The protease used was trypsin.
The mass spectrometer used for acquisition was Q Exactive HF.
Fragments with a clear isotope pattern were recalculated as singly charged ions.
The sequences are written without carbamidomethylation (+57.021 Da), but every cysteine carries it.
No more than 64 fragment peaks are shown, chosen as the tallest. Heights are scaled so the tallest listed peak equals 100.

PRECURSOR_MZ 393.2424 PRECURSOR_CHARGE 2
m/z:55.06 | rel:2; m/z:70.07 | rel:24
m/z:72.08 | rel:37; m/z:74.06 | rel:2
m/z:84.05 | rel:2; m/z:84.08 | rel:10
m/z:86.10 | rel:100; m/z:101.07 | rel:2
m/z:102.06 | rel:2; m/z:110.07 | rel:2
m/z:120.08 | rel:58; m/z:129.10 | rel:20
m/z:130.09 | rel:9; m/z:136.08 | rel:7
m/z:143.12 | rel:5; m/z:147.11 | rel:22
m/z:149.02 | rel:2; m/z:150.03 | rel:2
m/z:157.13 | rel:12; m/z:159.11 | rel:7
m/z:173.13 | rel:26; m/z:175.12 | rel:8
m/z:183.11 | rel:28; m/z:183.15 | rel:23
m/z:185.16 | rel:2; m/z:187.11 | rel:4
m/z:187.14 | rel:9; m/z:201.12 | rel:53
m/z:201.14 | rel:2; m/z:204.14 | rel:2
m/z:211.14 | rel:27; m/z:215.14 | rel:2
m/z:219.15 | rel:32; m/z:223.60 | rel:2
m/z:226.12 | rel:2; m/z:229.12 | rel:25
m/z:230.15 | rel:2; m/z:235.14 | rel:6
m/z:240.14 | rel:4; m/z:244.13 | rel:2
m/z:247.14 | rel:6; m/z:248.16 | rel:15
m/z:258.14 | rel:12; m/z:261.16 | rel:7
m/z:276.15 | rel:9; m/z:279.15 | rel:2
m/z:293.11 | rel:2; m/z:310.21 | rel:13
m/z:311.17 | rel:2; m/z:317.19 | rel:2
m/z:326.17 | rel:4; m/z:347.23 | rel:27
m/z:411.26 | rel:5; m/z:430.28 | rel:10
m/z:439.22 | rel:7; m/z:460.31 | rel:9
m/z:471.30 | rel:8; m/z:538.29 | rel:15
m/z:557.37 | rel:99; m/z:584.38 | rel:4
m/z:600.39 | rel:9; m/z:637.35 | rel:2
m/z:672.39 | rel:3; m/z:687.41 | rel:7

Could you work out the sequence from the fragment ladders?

Precursor record: m/z 393.2424 | charge 2+ | neutral mass 784.470 Da.

Reading from the C-terminal end, the y series starts at water plus a proton (19.018):
y1 147.11: +128.09 = K
y2 248.16: +101.05 = T
y3 347.23: +99.07 = V
y4 460.31: +113.08 = L/I
y5 557.37: +97.06 = P
y6 672.39: +115.02 = D
Last y -> MH+ (whole peptide): 113.09 = L/I

b ions read from the N-terminal end; the starting point is a proton (1.007):
b2 229.12: +228.11 = perhaps D + L/I, or E + V, or M + P (order unknown)
b3 326.17: +97.05 = P

Match: LDPIVTK, calculated mass 784.469 Da. Note that the steps do not separate L from I.

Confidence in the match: firm, 99%
Fragment assignments: 86.10 Imm-L/I | 557.37 y5 | 201.12 a2 | 72.08 Imm-V | 211.14 int PI | 347.23 y3 | 229.12 b2 | 70.07 Imm-P | 183.15 int PI-CO | 147.11 y1 | 129.10 y1-H2O | 248.16 y2 | 310.21 int PIV | 84.08 Imm-K-NH3 | 130.09 y1-NH3 | 460.31 y4 | 411.26 int PIVT | 326.17 b3 | 672.39 y6 | 74.06 Imm-T | 230.15 y2-H2O